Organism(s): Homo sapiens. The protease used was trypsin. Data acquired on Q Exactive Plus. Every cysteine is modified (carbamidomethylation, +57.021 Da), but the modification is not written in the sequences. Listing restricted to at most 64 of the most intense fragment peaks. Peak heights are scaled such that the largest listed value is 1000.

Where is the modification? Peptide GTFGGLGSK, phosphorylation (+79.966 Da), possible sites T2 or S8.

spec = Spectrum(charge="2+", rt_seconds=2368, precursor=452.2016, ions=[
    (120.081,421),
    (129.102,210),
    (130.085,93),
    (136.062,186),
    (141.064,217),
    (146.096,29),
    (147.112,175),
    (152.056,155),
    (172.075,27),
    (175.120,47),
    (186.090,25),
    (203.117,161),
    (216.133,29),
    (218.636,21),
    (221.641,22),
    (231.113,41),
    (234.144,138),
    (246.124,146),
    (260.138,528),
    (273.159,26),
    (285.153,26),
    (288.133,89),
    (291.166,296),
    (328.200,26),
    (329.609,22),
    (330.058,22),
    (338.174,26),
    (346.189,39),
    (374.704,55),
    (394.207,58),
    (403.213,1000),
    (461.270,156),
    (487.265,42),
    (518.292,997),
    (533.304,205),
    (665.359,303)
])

The site is T2, that is, GT[+79.9663]FGGLGSK. A modification at T2 accounts for y3 at 291.166, y6 at 518.292 and y7 at 665.359, whereas one at S8 does not.

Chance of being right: 0.99
Annotation:
* 120.08 = immonium F
* 129.10 = y1-H2O
* 130.09 = y1-NH3
* 141.06 = b2-H3PO4
* 147.11 = y1
* 216.13 = y2-H2O
* 234.14 = y2
* 285.15 = int. GGLG
* 288.13 = b3-H3PO4
* 291.17 = y3
* 374.70 = y8-H3PO4++
* 403.21 = p-H3PO4++
* 461.27 = y5
* 518.29 = y6
* 665.36 = y7